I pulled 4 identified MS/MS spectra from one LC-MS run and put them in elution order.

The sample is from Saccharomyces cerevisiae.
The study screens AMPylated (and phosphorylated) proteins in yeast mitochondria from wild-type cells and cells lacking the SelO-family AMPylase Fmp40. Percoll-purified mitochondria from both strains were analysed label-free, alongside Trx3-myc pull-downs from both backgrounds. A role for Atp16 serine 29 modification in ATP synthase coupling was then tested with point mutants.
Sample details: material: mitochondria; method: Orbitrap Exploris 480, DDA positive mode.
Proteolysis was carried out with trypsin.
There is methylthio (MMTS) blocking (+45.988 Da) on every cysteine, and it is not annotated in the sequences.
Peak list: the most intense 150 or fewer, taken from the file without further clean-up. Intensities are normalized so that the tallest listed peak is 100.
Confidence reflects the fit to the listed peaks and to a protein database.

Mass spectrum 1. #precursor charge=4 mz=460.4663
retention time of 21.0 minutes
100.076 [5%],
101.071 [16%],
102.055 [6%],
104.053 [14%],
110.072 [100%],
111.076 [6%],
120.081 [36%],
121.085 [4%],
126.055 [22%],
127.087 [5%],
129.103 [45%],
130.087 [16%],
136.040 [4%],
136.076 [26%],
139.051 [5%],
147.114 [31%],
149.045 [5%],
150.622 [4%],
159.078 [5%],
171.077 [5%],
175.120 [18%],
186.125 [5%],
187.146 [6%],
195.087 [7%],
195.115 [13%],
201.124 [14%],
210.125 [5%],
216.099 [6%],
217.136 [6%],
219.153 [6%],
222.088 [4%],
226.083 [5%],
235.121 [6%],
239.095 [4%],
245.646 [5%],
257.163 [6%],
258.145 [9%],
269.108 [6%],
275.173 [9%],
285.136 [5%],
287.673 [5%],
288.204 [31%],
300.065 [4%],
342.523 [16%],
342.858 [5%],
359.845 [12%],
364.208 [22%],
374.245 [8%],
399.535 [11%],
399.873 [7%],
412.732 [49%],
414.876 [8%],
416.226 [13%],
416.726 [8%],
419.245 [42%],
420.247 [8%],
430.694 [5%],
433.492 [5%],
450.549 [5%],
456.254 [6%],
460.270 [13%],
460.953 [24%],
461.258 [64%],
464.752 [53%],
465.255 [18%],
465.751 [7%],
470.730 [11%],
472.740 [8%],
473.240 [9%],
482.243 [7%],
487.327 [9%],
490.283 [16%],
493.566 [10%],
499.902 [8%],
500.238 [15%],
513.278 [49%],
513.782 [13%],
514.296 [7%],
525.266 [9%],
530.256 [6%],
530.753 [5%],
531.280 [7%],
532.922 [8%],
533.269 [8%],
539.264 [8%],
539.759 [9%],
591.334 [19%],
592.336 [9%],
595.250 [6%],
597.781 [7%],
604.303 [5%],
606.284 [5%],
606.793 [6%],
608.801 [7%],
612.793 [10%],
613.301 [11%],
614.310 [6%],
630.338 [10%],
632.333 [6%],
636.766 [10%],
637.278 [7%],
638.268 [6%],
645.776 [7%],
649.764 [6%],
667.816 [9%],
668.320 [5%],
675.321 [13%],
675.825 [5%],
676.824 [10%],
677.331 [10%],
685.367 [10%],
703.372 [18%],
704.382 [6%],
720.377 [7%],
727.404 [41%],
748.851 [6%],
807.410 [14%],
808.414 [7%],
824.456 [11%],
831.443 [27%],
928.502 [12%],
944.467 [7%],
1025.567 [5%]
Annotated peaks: 110.072 is Imm-H, 419.245 is y3, 120.081 is Imm-F, 288.204 is y2, 591.334 is y5, 175.120 is y1, 490.283 is y4, 807.410 is y7, 104.053 is Imm-M, 675.321 is y11(2+), 592.336 is y5 13C, 473.240 is y8(2+) 13C, 420.247 is y3 13C, 472.740 is y8(2+), 720.377 is y6, 944.467 is y8, 597.781 is y10-H2O(2+), 808.414 is y7 13C, 216.099 is a2, 111.076 is Imm-H 13C, 102.055 is Imm-E, 748.851 is y12(2+), 606.793 is y10(2+), 245.646 is y4(2+), 675.825 is y11(2+) 13C, 450.549 is y11(3+), 226.083 is b2-H2O, 210.125 is y3(2+), 121.085 is Imm-F 13C
Putative peptide: NEVFHMHHSETAMLR
Confidence: 99%
Molecular formula: C78H119N25O23S2
Intensity explained: 28%
Residues whose order the peaks leave open: N1-V3, M6-H7

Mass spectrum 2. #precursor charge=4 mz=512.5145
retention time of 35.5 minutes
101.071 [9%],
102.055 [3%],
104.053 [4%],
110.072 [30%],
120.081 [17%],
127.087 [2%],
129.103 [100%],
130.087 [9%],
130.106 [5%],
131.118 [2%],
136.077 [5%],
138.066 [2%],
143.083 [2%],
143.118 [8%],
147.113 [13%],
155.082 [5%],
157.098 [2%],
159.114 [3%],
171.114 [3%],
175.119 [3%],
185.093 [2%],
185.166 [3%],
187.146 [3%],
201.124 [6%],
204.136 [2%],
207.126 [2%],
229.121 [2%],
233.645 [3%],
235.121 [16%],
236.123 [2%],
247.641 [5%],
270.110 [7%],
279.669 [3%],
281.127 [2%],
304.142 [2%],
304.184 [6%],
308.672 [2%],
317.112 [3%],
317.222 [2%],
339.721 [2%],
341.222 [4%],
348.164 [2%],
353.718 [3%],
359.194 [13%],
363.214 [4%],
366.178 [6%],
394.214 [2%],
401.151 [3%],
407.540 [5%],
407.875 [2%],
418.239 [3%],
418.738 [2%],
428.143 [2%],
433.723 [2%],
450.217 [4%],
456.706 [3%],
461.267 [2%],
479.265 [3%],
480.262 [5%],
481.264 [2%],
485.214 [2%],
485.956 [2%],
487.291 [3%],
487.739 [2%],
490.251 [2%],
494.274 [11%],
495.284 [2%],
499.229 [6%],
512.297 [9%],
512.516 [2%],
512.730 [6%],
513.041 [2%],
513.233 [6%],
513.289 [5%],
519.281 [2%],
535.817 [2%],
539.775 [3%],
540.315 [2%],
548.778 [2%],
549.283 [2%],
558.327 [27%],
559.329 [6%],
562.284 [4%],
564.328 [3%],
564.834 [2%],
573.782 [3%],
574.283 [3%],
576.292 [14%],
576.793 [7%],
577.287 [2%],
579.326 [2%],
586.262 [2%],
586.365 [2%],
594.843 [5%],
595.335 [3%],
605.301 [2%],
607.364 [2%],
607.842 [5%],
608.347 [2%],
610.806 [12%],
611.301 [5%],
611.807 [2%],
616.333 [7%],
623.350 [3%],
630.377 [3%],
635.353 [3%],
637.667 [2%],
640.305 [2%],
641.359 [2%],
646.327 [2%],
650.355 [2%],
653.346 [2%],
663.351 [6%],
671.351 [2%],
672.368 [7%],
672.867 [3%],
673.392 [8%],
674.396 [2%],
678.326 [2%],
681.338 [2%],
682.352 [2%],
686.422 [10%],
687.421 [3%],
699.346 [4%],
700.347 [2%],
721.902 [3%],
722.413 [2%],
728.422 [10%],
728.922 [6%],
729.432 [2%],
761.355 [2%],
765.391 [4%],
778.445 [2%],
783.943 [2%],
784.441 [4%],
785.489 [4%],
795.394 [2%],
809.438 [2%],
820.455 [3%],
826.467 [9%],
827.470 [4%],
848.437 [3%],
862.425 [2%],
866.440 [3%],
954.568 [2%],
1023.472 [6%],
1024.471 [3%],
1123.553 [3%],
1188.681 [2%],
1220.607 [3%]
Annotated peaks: 129.103 is y1-H2O, 110.072 is Imm-H, 120.081 is Imm-F, 235.121 is b2, 147.113 is y1, 359.194 is y3, 610.806 is y11(2+), 130.087 is y1-NH3, 673.392 is y6, 270.110 is int(PGD), 136.077 is Imm-Y, 130.106 is y1-H2O 13C, 407.540 is y11(3+), 699.346 is b6, 562.284 is y10(2+), 104.053 is Imm-M, 487.291 is y4, 1220.607 is y11, 401.151 is int(PGDM), 1123.553 is y10, 820.455 is y7, 539.775 is b10-H2O(2+), 236.123 is b2 13C, 681.338 is b6-H2O, 674.396 is y6 13C, 407.875 is y11(3+) 13C, 548.778 is b10(2+), 809.438 is b7-H2O, 700.347 is b6 13C, 586.262 is b5, 549.283 is b10(2+) 13C, 485.214 is b4, 671.351 is a6, 207.126 is a2, 512.516 is precursor(4+), 304.142 is b3-H2O, 586.365 is y5
Putative peptide: HPSYTLKPGDMFSVKPDK
Confidence: 99%
Molecular formula: C93H143N23O27S
Intensity explained: 41%
Residues whose order the peaks leave open: H1-P2, S3-Y4, G9-D10, P16-D17

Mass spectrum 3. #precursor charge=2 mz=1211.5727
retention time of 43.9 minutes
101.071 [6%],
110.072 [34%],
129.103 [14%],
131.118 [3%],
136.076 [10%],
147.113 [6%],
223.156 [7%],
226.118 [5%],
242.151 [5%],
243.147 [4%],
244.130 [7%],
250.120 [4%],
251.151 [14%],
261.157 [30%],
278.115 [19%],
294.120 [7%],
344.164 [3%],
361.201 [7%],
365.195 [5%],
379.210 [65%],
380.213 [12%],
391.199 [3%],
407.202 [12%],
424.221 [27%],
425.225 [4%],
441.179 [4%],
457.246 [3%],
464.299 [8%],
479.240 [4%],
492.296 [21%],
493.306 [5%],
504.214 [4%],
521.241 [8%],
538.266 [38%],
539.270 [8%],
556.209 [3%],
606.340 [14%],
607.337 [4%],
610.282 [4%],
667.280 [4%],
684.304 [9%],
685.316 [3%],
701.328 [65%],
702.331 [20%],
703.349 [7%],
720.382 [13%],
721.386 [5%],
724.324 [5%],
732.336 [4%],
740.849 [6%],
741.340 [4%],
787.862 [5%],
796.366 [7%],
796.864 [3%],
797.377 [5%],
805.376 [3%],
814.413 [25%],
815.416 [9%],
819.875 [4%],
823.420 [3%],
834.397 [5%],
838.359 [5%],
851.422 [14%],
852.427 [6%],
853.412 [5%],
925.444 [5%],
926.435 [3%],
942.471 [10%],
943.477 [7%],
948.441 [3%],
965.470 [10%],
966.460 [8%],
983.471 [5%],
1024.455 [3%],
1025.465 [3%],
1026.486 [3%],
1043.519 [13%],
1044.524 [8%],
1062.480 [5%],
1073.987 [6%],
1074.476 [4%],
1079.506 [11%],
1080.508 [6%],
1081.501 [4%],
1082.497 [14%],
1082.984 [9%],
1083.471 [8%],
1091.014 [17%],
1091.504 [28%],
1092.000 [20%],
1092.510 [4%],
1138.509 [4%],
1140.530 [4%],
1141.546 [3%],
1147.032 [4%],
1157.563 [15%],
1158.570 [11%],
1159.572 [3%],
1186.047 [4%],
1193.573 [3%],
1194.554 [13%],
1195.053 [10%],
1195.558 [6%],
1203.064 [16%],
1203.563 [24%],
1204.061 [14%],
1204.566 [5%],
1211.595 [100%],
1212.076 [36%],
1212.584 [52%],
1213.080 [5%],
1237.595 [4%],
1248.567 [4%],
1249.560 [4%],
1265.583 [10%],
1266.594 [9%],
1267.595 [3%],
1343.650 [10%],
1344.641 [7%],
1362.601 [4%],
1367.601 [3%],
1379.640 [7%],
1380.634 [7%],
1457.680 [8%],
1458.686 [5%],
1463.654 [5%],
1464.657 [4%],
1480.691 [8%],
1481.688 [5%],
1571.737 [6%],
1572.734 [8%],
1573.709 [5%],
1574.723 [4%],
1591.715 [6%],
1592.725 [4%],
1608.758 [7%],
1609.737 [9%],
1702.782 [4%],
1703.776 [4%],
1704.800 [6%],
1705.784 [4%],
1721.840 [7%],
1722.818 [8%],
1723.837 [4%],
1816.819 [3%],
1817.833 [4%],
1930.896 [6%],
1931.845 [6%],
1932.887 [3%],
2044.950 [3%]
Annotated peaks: 379.210 is b3, 701.328 is y5, 538.266 is y4, 110.072 is Imm-H, 261.157 is y2, 424.221 is y3, 814.413 is y6, 1203.563 is precursor-NH3(2+) 13C, 492.296 is b4, 702.331 is y5 13C, 278.115 is int(YN), 1091.014 is y17(2+), 1203.064 is precursor-NH3(2+), 1157.563 is y9, 606.340 is b5, 129.103 is y1-H2O, 1082.497 is y17-NH3(2+), 251.151 is int(HL), 851.422 is b7, 1204.061 is precursor-NH3(2+) 13C2, 720.382 is b6, 1043.519 is y8, 380.213 is b3 13C, 1079.506 is b9, 1158.570 is y9 13C, 136.076 is Imm-Y, 965.470 is b8, 942.471 is y7, 1343.650 is y10, 1265.583 is b10, 1266.594 is b10 13C, 684.304 is y5-NH3, 815.416 is y6 13C, 1457.680 is y11, 1572.734 is y12 13C, 521.241 is y4-NH3, 1480.691 is b12, 464.299 is a4, 1044.524 is y8 13C, 539.270 is y4 13C, 361.201 is b3-H2O, 703.349 is b6-NH3, 223.156 is int(HL-CO), 1379.640 is b11, 1608.758 is b13, 1380.634 is b11 13C, 1721.840 is b14, 244.130 is y2-NH3, 943.477 is y7 13C, 796.366 is b13-NH3(2+), 852.427 is b7 13C, 1571.737 is y12, 740.849 is b12(2+), 1080.508 is b9 13C, 147.113 is y1, 101.071 is Imm-Q, 1704.800 is b14-NH3, 1591.715 is b13-NH3, 1062.480 is b9-NH3, 1458.686 is y11 13C, 834.397 is b7-NH3, 365.195 is int(HLN), 242.151 is b2, 1481.688 is b12 13C, 925.444 is y7-NH3, 1204.566 is precursor-NH3(2+) 13C3, 721.386 is b6 13C, 1463.654 is b12-NH3, 1248.567 is b10-NH3, 1817.833 is y14 13C, 1592.725 is b13-NH3 13C, 1703.776 is y13 13C, 425.225 is y3 13C, 1140.530 is y9-NH3, 479.240 is int(HLNN), 732.336 is b12-NH3(2+), 250.120 is int(YN-CO), 1464.657 is b12-NH3 13C, 1237.595 is a10, 441.179 is int(YNY), 1362.601 is b11-NH3, 1702.782 is y13, 243.147 is y2-H2O, 1249.560 is b10-NH3 13C, 1816.819 is y14, 1026.486 is y8-NH3, 391.199 is int(IYN), 1267.595 is b10 13C2, 796.864 is b13-NH3(2+) 13C, 457.246 is int(NTQI), 948.441 is b8-NH3, 1159.572 is y9 13C2
Putative peptide: LQHLNNMNNWNTQIYNYNK
Confidence: 99%
Molecular formula: C106H156N32O32S
Intensity explained: 65%
Residues whose order the peaks leave open: L1-Q2

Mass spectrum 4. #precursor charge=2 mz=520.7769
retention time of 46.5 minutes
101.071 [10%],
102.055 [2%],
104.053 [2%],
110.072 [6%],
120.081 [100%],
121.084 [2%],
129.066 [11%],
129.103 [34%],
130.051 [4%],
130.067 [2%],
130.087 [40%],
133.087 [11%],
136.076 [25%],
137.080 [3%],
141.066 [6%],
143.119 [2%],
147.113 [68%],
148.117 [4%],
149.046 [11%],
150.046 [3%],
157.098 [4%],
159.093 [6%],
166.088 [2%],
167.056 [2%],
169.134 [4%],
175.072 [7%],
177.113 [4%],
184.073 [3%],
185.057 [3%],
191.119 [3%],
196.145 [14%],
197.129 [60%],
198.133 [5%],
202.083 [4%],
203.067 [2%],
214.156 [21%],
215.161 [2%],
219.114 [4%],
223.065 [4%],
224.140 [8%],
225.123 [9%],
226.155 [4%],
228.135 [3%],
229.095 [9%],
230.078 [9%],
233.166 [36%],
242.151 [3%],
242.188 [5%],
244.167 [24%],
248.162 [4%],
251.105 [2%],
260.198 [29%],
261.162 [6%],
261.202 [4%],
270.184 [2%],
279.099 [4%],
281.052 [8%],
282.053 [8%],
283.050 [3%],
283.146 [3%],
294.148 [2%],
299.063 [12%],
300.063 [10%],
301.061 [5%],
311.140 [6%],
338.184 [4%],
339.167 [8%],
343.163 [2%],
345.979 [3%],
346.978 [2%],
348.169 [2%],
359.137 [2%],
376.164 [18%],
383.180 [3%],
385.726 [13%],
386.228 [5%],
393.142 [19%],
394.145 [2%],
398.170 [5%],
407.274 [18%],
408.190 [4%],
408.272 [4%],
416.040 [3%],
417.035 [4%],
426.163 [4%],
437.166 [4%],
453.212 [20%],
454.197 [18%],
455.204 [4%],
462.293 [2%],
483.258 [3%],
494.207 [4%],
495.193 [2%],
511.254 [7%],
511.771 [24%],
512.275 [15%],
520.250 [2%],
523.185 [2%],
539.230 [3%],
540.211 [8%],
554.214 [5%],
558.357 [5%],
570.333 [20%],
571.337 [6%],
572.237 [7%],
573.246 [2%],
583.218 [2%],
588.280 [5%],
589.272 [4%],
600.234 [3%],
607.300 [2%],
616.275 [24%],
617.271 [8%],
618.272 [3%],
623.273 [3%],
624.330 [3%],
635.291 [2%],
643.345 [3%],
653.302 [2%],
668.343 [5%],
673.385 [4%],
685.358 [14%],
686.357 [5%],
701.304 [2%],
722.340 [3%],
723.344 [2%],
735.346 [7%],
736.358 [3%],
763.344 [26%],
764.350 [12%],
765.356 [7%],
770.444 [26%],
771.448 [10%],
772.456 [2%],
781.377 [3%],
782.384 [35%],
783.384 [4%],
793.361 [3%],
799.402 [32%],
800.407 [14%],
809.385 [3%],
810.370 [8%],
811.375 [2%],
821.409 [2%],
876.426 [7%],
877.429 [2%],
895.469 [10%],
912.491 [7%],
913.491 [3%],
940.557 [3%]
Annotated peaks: 120.081 is Imm-F, 147.113 is y1, 130.087 is y1-NH3, 233.166 is int(FL-CO), 129.103 is y1-H2O, 799.402 is y6, 260.198 is y2, 763.344 is b6-H2O, 136.076 is Imm-Y, 616.275 is b5-H2O, 511.771 is precursor-H2O(2+), 214.156 is a2, 570.333 is y4, 453.212 is b4-H2O, 393.142 is int(NDY), 454.197 is b4-NH3, 512.275 is precursor-H2O(2+) 13C, 685.358 is y5, 800.407 is y6 13C, 764.350 is b6-H2O 13C, 101.071 is a1, 225.123 is b2-NH3, 230.078 is int(ND), 339.167 is b3-NH3, 224.140 is b2-H2O, 540.211 is int(NDYF), 765.356 is b6-H2O 13C2, 912.491 is y7, 876.426 is b7-H2O, 261.162 is int(FL), 311.140 is int(YF), 571.337 is y4 13C, 686.357 is y5 13C, 242.188 is y2-H2O, 148.117 is y1 13C, 279.099 is int(DY), 202.083 is int(ND-CO), 455.204 is b4-NH3 13C, 261.202 is y2 13C, 338.184 is b3-H2O, 228.135 is int(LN), 283.146 is int(YF-CO), 242.151 is b2, 913.491 is y7 13C, 137.080 is Imm-Y 13C, 394.145 is int(NDY) 13C, 121.084 is Imm-F 13C, 343.163 is int(LND), 215.161 is a2 13C, 877.429 is b7-H2O 13C, 251.105 is int(DY-CO)
Putative peptide: QLNDYFLK
Confidence: 99%
Molecular formula: C49H73N11O14
Intensity explained: 56%
Residues whose order the peaks leave open: Y5-F6